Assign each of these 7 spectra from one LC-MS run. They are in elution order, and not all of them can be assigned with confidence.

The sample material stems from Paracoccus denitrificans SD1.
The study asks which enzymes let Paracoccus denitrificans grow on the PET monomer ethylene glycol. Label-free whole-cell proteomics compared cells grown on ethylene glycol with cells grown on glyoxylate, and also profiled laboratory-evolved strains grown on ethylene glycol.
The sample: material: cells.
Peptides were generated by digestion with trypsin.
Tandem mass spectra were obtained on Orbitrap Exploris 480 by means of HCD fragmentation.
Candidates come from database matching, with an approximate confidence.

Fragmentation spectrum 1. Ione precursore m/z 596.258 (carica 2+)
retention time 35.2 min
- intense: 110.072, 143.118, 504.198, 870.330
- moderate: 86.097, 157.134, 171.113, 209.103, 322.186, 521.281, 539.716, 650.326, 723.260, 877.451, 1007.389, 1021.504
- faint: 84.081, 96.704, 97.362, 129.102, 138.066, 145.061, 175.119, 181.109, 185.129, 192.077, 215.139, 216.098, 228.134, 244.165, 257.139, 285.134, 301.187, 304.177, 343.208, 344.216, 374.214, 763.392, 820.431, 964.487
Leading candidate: not identified
Several fragments fit a peptide of similar m/z: AVGSGGIEFAQR [z=2] - b2 171.113, y1 175.119, b3 228.134, y3 374.214, y4 521.281, y5 650.326, y7 820.431, y8 877.451, y9 964.487, y10 1021.504

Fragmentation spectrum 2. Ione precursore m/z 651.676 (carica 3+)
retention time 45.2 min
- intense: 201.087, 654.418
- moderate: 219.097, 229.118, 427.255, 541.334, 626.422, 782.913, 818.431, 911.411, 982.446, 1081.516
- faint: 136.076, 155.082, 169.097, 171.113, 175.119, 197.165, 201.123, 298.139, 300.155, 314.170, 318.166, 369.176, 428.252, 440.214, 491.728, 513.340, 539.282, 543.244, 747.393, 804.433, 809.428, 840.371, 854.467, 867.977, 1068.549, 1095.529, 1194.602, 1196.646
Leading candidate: unknown

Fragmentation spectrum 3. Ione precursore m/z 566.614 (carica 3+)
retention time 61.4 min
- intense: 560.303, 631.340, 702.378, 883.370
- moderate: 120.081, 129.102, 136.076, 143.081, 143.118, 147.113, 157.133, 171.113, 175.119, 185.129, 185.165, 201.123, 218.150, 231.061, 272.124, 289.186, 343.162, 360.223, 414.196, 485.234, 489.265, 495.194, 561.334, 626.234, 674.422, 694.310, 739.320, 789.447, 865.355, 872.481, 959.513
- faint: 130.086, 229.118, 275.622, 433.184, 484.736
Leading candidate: unassigned

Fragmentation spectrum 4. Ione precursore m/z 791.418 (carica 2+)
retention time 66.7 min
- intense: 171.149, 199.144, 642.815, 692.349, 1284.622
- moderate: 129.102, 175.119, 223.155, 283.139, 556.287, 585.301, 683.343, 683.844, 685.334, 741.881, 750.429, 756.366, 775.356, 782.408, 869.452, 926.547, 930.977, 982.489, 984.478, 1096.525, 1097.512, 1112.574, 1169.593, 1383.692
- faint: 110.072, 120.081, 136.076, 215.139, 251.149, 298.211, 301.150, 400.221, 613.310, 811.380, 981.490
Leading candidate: unidentified

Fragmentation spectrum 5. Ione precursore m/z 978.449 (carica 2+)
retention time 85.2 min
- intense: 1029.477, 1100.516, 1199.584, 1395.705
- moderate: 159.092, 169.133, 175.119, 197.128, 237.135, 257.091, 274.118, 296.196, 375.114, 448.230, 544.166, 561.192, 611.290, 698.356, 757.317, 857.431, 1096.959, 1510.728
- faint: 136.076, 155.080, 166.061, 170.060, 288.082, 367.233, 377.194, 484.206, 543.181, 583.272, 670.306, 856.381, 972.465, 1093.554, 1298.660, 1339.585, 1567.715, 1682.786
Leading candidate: no confident match

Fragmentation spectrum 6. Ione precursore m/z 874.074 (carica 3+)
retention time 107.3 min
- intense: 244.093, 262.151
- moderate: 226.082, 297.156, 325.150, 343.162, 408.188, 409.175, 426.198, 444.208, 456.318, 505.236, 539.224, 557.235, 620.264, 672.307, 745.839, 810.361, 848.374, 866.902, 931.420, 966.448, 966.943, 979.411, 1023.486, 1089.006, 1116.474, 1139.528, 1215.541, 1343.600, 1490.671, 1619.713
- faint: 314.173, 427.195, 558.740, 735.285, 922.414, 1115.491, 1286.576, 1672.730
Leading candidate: no confident match

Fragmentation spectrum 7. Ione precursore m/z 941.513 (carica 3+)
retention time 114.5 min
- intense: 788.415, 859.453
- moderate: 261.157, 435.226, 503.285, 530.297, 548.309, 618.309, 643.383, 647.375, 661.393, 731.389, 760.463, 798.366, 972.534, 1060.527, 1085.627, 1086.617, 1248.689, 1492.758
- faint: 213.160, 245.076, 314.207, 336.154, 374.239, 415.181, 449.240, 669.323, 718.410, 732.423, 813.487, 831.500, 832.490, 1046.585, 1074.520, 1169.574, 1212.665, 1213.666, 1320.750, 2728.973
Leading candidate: unknown